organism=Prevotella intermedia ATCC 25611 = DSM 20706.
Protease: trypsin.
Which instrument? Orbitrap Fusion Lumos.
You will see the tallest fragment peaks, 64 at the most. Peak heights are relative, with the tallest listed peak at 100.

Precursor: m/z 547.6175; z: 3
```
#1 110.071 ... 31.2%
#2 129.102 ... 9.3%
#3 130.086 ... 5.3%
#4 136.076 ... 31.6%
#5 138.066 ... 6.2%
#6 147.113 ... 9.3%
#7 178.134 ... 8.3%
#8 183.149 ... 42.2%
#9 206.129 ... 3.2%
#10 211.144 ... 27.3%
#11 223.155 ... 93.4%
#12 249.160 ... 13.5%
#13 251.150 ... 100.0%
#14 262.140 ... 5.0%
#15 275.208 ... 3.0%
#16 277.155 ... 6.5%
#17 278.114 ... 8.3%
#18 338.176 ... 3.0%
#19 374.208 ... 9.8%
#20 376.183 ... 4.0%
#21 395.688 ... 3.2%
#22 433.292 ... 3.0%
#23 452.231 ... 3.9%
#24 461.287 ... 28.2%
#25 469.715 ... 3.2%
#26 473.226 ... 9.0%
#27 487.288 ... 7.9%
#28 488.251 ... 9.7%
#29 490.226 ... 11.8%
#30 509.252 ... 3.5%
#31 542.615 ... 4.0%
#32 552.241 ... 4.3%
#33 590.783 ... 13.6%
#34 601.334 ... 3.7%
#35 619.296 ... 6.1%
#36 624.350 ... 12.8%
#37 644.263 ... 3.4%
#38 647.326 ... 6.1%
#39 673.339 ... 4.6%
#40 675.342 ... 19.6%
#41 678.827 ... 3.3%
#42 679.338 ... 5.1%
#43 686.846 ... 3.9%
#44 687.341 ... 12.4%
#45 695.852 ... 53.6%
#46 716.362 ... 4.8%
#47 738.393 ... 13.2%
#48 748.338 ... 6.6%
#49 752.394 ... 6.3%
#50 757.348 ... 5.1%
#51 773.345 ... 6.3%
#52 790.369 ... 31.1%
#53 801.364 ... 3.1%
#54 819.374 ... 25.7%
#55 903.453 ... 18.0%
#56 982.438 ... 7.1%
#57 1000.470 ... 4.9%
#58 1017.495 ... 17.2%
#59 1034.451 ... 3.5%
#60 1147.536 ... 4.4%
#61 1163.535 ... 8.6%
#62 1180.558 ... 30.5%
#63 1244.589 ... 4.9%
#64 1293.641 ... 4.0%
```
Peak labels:
147.113 y1 +K
262.140 y2 +D
376.183 y3 +N
490.226 y4 +N
675.342 y5 +K(+57.02)
338.176 y5^2+
790.369 y6 +D
395.688 y6^2+
903.453 y7 +L
452.231 y7^2+
1017.495 y8 +N
509.252 y8^2+
1180.558 y9 +Y
590.783 y9^2+
1293.641 y10 +I
647.326 y10^2+
695.852 y11^2+ +P
752.394 y12^2+ +L
251.150 b2 +HL
461.287 b4 +PI
624.350 b5 +Y
738.393 b6 +N
129.102 y1-H2O
130.086 y1-NH3
773.345 y6-NH3
1000.470 y8-NH3
1163.535 y9-NH3
686.846 y11-H2O^2+
687.341 y11-NH3^2+
223.155 a2
433.292 a4
183.149 internal LP-CO
211.144 internal LP
249.160 internal IY-CO
277.155 internal IY
278.114 internal YN
374.208 internal PIY
487.288 internal LPIY
488.251 internal PIYN
601.334 internal PIYNL
716.362 internal PIYNLD
110.071 imm(H)
136.076 imm(Y)
Potential peptides:
1. HLPIYNLDK(+57.02)NNDK - good, 90%
Modified residues: carbamidomethylation on K9 | Monoisotopic mass: 1639.8318 Da | Backbone bonds with an ion: 12 of 12 | Residues the ladder does not order: none